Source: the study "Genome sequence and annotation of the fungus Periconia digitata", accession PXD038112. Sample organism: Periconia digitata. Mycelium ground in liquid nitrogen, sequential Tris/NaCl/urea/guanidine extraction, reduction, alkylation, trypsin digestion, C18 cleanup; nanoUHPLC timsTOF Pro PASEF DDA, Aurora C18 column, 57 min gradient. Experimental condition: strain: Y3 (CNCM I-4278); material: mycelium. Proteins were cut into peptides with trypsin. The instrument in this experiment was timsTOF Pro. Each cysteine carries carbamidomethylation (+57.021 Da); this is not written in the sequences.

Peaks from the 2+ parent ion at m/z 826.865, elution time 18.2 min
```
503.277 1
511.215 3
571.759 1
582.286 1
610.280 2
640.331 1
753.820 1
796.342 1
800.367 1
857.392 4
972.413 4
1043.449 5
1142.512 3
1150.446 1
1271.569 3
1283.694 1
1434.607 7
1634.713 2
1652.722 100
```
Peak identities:
503.277,y4
640.331,y5
800.367,y6
857.392,y7
972.413,y8
1043.449,y9
1142.512,y10
571.759,y10²⁺
1271.569,y11
1434.607,y12
511.215,b4
610.280,b5
796.342,b7
1150.446,b10
753.820,b13²⁺
582.286,a5
1652.722,p
Best candidate: FAYEVADGCHDQIK
Posterior probability: 99%
Mods: only the fixed ones; Elemental formula: C72H105N19O24S; Intensity explained: 98%; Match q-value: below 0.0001; Neutral mass: 1651.715 Da; Order taken from the database: F1-A2, D11-I13